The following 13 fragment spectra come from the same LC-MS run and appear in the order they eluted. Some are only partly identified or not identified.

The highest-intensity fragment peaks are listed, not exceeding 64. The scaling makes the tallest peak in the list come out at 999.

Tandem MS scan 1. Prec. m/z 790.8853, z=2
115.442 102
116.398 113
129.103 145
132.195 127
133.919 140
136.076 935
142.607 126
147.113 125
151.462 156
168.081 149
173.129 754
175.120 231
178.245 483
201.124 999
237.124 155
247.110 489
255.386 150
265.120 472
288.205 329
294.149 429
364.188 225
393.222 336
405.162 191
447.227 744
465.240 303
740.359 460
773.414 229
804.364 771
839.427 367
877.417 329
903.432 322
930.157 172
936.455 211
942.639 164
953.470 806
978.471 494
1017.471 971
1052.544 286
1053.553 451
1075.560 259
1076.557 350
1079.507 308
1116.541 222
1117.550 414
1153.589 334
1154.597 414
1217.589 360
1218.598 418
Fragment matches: 147.113 [y1] | 294.149 [y2] | 393.222 [y3] | 804.364 [y7] | 903.432 [y8] | 1017.471 [y9] | 1116.541 [y10] | 1217.589 [y11] | 201.124 [b2] | 364.188 [b3] | 465.240 [b4] | 129.103 [y1-H2O] | 740.359 [y7-CH4SO] | 839.427 [y8-CH4SO] | 953.470 [y9-CH4SO] | 1052.544 [y10-CH4SO] | 1153.589 [y11-CH4SO] | 447.227 [b4-H2O] | 173.129 [a2] | 237.124 [int. YT-CO] | 247.110 [int. YT-H2O] | 265.120 [int. YT] | 136.076 [immonium Y] | 1154.597 [y11-CH4SO M+1] | 1218.598 [y11 M+1]
Peptide: SLYTVNVN[-17.0265]GQEVM[+15.9949]K, 50%; SLYTVNVNGQ[-17.0265]EVM[+15.9949]K, 20%

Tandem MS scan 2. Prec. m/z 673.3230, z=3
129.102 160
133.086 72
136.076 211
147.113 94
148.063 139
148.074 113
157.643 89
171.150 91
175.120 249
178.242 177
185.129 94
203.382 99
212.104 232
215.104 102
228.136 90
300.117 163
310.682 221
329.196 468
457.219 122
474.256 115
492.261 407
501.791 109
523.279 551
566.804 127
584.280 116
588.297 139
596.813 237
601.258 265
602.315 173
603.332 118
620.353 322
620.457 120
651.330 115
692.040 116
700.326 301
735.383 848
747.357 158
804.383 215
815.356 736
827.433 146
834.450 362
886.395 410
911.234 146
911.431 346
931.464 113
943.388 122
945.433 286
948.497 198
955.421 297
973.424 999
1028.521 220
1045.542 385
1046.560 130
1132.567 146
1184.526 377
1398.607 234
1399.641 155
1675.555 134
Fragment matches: 175.120 [y1] | 329.196 [y3] | 492.261 [y4] | 620.353 [y5] | 310.682 [y5++] | 735.383 [y6] | 834.450 [y7] | 948.497 [y8] | 1045.542 [y9] | 523.279 [y9++] | 1132.567 [y10] | 566.804 [y10++] | 602.315 [y11++] | 300.117 [b2] | 601.258 [b5] | 700.326 [b6] | 815.356 [b7] | 886.395 [b8] | 973.424 [b9] | 1184.526 [b11] | 1398.607 [b13] | 603.332 [y5-NH3] | 931.464 [y8-NH3] | 1028.521 [y9-NH3] | 955.421 [b9-H2O] | 945.433 [a9] | 212.104 [int. PN] | 215.104 [int. VD] | 136.076 [immonium Y]
Peptide: C[+39.9949]RPGFVDASPNVDKYPGR, 75%

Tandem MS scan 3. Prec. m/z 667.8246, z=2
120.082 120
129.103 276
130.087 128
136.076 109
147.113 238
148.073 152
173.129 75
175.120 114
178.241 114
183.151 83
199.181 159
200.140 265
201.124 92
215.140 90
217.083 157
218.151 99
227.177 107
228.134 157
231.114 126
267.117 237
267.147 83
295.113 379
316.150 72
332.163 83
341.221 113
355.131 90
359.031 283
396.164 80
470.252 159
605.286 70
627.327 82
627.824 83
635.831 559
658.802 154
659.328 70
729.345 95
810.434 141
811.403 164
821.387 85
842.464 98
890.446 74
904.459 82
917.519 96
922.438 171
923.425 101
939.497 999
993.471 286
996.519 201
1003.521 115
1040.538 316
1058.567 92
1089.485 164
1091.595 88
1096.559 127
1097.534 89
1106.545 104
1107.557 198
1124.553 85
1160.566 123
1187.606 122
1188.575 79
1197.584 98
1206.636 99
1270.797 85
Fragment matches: 147.113 [y1] | 729.345 [y6] | 939.497 [y8] | 470.252 [y8++] | 1040.538 [y9] | 1187.606 [y10] | 295.113 [b2] | 396.164 [b3] | 1089.485 [b9] | 129.103 [y1-H2O] | 130.087 [y1-NH3] | 231.114 [b2-CH4SO] | 332.163 [b3-CH4SO] | 267.117 [a2] | 635.831 [parent-CH4SO++] | 120.082 [immonium F]
Peptide: M[+15.9949]FTPLFEQGVK plus a sodium ion in place of a proton (+21.982 Da), site not determined, 90%

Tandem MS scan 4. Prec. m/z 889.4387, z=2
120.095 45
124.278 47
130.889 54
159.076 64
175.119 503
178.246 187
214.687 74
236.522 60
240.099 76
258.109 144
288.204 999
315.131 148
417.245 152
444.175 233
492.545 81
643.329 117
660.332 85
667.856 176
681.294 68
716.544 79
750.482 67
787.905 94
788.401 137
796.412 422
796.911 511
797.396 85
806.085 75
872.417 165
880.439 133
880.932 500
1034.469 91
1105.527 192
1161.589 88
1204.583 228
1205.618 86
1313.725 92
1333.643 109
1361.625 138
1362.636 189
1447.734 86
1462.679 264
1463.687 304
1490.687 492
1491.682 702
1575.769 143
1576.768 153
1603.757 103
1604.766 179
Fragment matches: nothing assigned
Peptide: unknown

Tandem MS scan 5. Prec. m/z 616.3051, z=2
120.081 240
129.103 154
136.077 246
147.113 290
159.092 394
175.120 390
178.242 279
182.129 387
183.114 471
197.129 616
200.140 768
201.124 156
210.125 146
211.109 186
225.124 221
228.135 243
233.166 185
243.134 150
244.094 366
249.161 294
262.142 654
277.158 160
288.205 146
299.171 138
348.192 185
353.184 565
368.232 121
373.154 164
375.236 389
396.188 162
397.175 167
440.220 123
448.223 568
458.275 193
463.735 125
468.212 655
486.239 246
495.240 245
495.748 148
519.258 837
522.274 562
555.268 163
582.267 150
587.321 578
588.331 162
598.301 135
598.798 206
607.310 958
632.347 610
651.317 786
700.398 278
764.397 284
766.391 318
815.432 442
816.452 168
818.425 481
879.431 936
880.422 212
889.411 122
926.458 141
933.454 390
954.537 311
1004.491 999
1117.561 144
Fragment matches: 147.113 [y1] | 262.142 [y2] | 448.223 [y3] | 519.258 [y4] | 632.347 [y5] | 818.425 [y6] | 933.454 [y7] | 1004.491 [y8] | 228.135 [b2] | 299.171 [b3] | 129.103 [y1-H2O] | 210.125 [b2-H2O] | 211.109 [b2-NH3] | 396.188 [b4-H2O] | 397.175 [b4-NH3] | 582.267 [b5-H2O] | 766.391 [b7-H2O] | 200.140 [a2] | 607.310 [parent-H2O++] | 373.154 [int. ADW] | 486.239 [int. ADWL] | 159.092 [immonium W]
Peptide: QVADWLAWDK, 90%

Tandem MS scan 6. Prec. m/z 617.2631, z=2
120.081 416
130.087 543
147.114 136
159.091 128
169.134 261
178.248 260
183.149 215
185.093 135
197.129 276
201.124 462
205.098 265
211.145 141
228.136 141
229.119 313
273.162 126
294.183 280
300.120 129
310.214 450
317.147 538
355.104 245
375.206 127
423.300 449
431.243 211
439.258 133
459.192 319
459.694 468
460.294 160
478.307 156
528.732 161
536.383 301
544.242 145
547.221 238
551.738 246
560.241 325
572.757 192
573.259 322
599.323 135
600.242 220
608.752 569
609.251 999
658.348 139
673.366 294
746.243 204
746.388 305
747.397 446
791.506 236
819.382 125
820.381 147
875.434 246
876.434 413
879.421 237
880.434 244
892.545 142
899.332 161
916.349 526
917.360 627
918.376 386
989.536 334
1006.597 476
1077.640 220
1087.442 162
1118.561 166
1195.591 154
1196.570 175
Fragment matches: 317.147 [y3] | 746.243 [y6] | 916.349 [y8] | 205.098 [b2] | 375.206 [b4] | 300.120 [y3-NH3] | 599.323 [b6-H2O] | 746.388 [b7-H2O] | 608.752 [parent-NH3++] | 120.081 [immonium F]
Peptide: FGLGLEFDPSN with a potassium ion in place of a proton (+37.956 Da); the site is not settled, 90%

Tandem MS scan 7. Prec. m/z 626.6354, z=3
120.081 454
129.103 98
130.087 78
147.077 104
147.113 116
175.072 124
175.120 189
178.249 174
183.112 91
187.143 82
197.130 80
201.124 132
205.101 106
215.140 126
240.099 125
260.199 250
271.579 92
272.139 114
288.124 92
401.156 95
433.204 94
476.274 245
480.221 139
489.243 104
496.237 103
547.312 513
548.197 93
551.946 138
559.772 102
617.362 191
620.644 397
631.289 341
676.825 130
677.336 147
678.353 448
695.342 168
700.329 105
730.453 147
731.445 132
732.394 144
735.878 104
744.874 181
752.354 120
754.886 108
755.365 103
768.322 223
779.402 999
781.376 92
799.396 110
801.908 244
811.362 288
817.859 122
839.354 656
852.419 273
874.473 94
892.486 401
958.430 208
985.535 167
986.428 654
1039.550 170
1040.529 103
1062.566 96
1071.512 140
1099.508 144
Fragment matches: 147.113 [y1] | 260.199 [y2] | 476.274 [y4] | 547.312 [y5] | 678.353 [y6] | 779.402 [y7] | 892.486 [y8] | 1039.550 [y9] | 695.342 [y12++] | 744.874 [y13++] | 801.908 [y14++] | 852.419 [y15++] | 175.072 [b2] | 768.322 [b7] | 839.354 [b8] | 986.428 [b9] | 1099.508 [b10] | 129.103 [y1-H2O] | 130.087 [y1-NH3] | 874.473 [y8-H2O] | 735.878 [y13-H2O++] | 147.077 [a2] | 811.362 [a8] | 958.430 [a9] | 1071.512 [a10] | 620.644 [parent-H2O+++] | 187.143 [int. LT-CO] | 197.130 [int. LT-H2O] | 215.140 [int. LT] | 120.081 [immonium F]
Peptide: SSTNVEQAFLTMASEIK plus a sodium ion in place of a proton (+21.982 Da), site not determined, 90%

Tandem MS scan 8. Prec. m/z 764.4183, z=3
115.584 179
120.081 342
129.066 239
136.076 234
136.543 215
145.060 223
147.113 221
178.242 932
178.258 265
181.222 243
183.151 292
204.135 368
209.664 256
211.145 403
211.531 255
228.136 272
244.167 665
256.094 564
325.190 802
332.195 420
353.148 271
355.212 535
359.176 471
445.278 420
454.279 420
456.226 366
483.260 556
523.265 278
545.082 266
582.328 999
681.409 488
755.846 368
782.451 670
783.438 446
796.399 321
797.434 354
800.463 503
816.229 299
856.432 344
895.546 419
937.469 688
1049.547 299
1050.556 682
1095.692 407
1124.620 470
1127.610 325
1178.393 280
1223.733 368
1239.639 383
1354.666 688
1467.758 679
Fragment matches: 147.113 [y1] | 204.135 [y2] | 332.195 [y3] | 445.278 [y4] | 800.463 [y7] | 1127.610 [y10] | 483.260 [b5] | 582.328 [b6] | 937.469 [b9] | 1050.556 [b10] | 783.438 [y7-NH3] | 797.434 [y14-H2O++] | 456.226 [int. NNVQ]
Peptide: VPATNVPEELINNVQQVLQGK isolated at M+1, 99%

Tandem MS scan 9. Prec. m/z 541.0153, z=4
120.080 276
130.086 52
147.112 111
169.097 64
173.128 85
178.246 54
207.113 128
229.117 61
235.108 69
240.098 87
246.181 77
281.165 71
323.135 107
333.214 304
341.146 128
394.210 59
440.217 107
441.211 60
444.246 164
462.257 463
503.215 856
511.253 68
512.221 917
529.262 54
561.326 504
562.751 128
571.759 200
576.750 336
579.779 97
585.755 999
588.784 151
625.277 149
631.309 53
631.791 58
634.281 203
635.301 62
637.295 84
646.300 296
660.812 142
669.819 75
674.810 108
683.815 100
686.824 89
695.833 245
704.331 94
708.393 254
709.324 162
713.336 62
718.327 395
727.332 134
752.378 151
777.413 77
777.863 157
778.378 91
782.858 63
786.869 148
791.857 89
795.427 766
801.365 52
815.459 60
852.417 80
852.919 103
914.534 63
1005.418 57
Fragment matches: 147.112 [y1] | 246.181 [y2] | 333.214 [y3] | 462.257 [y4] | 561.326 [y5] | 281.165 [y5++] | 708.393 [y6] | 795.427 [y7] | 646.300 [y11++] | 695.833 [y12++] | 752.378 [y13++] | 852.417 [y15++] | 529.262 [b5] | 130.086 [y1-NH3] | 444.246 [y4-H2O] | 777.413 [y7-H2O] | 637.295 [y11-H2O++] | 686.824 [y12-H2O++] | 240.098 [b2-H2O] | 341.146 [b3-H2O] | 440.217 [b4-H2O] | 511.253 [b5-H2O] | 1005.418 [b9-H2O] | 120.080 [immonium F] | 852.919 [y15++ M+1]
Peptide: EQTVAELVDFPVSFVESVK plus a calcium ion in place of two protons (+37.947 Da), site not determined, 90%

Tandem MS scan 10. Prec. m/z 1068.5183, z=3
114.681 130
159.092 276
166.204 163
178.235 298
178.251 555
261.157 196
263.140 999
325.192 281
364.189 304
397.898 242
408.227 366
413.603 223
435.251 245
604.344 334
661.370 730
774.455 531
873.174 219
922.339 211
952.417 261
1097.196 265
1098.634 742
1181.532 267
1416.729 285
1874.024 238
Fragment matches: 261.157 [y3] | 408.227 [y4] | 604.344 [y6] | 661.370 [y7] | 774.455 [y8] | 1098.634 [y11] | 159.092 [immonium W]
Peptide: VTGSTGDLFGDGM[+15.9949]AIWYTSEPNILGPVFGGK isolated at M+1, 60%

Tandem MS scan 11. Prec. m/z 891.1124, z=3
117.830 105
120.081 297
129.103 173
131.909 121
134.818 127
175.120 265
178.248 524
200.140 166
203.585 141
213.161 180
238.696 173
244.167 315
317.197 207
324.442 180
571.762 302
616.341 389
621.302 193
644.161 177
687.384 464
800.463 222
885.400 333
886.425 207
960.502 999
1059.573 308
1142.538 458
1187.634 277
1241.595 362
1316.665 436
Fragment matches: 175.120 [y1] | 317.197 [y3] | 616.341 [y6] | 687.384 [y7] | 800.463 [y8] | 960.502 [y9] | 1059.573 [y10] | 1187.634 [y11] | 1316.665 [y12] | 885.400 [b9] | 1142.538 [b11] | 1241.595 [b12] | 213.161 [int. VL]
Peptide: SPASLGDEQWAVLEQVC[+57.0215]IAALDAAR isolated at M+1, 90%

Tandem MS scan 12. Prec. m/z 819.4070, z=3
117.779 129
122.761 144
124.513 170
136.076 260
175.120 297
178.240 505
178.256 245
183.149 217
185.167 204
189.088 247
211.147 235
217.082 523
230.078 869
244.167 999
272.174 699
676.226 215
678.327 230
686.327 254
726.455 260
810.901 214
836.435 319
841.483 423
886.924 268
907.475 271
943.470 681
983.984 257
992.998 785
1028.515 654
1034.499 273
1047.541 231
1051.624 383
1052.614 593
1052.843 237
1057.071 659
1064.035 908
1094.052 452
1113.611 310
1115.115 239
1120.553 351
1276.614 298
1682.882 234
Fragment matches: 175.120 [y1] | 836.435 [y7] | 886.924 [y16++] | 943.470 [y17++] | 992.998 [y18++] | 1028.515 [y19++] | 1064.035 [y20++] | 1120.553 [y21++] | 217.082 [b2] | 983.984 [y18-H2O++] | 189.088 [a2]
Peptide: SEIAAVLAATILNEADLSQDAFR with a potassium ion in place of a proton (+37.956 Da); the site is not settled, 40%

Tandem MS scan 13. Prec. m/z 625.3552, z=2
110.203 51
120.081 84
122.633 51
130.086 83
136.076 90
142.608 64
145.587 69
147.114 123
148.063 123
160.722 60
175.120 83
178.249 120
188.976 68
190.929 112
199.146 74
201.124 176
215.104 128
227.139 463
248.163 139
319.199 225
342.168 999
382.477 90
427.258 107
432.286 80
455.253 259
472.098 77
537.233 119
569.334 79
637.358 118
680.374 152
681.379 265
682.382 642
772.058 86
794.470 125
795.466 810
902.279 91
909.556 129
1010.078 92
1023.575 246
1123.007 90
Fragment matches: 147.114 [y1] | 248.163 [y2] | 319.199 [y3] | 432.286 [y4] | 682.382 [y6] | 795.466 [y7] | 1023.575 [y9] | 227.139 [b2] | 342.168 [b3] | 455.253 [b4] | 130.086 [y1-NH3] | 637.358 [b6-H2O] | 199.146 [a2] | 427.258 [a4] | 201.124 [int. IS] | 215.104 [int. VD] | 136.076 [immonium Y]
Peptide: [+27.9949]-VVDLISYIATK, 85%

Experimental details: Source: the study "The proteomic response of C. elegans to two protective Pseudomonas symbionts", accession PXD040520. The biological source of the sample is Caenorhabditis elegans. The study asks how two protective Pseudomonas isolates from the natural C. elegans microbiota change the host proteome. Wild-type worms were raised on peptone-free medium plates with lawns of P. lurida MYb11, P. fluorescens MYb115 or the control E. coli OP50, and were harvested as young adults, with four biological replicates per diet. Experimental condition: material: whole body; genotype: wild type; treatment: Pseudomonas lurida MYb11; time: 12 h post L4 (young adult); medium: peptone-free medium plates. Digest: trypsin. Instrument and fragmentation method: Orbitrap Fusion Lumos, HCD.